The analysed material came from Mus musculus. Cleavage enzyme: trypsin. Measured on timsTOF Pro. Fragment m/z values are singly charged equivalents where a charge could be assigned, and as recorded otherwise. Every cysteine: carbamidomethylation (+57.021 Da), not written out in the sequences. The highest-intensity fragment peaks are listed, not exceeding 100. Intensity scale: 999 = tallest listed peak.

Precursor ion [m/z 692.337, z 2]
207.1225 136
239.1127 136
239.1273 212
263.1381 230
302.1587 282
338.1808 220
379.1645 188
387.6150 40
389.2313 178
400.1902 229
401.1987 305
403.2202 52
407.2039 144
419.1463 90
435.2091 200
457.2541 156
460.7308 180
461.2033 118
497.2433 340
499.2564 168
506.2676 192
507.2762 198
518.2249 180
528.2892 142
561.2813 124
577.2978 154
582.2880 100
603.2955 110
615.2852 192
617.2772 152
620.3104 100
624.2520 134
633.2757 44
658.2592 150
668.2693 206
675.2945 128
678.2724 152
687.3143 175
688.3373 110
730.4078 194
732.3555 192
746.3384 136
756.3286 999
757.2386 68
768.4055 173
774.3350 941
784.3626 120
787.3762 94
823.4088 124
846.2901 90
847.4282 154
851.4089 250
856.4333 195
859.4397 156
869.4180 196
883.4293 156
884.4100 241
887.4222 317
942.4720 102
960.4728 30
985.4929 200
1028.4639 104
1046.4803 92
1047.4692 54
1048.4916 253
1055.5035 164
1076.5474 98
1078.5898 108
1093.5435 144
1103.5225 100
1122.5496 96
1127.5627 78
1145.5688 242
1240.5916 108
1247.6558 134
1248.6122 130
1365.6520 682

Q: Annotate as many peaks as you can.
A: 239.1127 -> b2 | 263.1381 -> y2 | 338.1808 -> b3 | 400.1902 -> y3 | 435.2091 -> b8-H2O^2 | 497.2433 -> y4 | 561.2813 -> b10^2 | 746.3384 -> a7 | 756.3286 -> b7-H2O | 768.4055 -> y7 | 774.3350 -> b7 | 869.4180 -> b8-H2O | 883.4293 -> y8 | 887.4222 -> b8 | 1028.4639 -> y9-H2O | 1046.4803 -> y9 | 1103.5225 -> b10-H2O | 1127.5627 -> y10-H2O | 1145.5688 -> y10

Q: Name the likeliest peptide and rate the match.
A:
1. HTVYDGTLPHPF (99%)